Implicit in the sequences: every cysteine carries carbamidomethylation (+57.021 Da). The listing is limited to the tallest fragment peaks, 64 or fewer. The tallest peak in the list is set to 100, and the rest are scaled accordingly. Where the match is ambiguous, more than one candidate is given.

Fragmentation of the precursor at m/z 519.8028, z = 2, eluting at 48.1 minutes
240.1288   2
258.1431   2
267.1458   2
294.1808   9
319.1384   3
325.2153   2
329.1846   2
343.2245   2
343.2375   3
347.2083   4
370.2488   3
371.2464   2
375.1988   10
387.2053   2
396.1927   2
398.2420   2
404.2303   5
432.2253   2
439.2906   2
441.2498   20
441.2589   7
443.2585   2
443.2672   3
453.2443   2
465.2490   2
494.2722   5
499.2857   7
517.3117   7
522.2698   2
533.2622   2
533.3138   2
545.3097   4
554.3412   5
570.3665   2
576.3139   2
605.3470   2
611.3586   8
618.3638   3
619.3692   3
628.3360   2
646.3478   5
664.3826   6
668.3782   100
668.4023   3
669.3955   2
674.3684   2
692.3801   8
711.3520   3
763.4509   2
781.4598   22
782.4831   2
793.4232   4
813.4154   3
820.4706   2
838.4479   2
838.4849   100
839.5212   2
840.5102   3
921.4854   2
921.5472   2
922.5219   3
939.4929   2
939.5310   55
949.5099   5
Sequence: VTGIGGIFFK
Estimated confidence: 99%
Alternative assignments: none
PTMs: none
Share of listed intensity explained: 66%
Bond coverage: 8 of 9
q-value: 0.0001
Neutral mass: 1037.591 Da
Order taken from the database: F9-K10
Ions assigned: 294.1808 = y(2) +FK, 441.2498 = y(3) +F, 554.3412 = y(4) +I, 611.3586 = y(5) +G, 668.3782 = y(6) +G, 781.4598 = y(7) +I, 838.4849 = y(8) +G, 939.5310 = y(9) +T, 258.1431 = b(3) +VTG, 329.1846 = internal TGIG, 465.2490 = internal GIFF

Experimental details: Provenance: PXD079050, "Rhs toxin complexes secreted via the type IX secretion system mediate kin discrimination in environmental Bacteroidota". The sample was obtained from Chryseobacterium nematophagum. Sample details: material: culture supernatant (secreted proteins); time: overnight culture; extract: TCA precipitation. Digestion enzyme: trypsin. Run on timsTOF HT.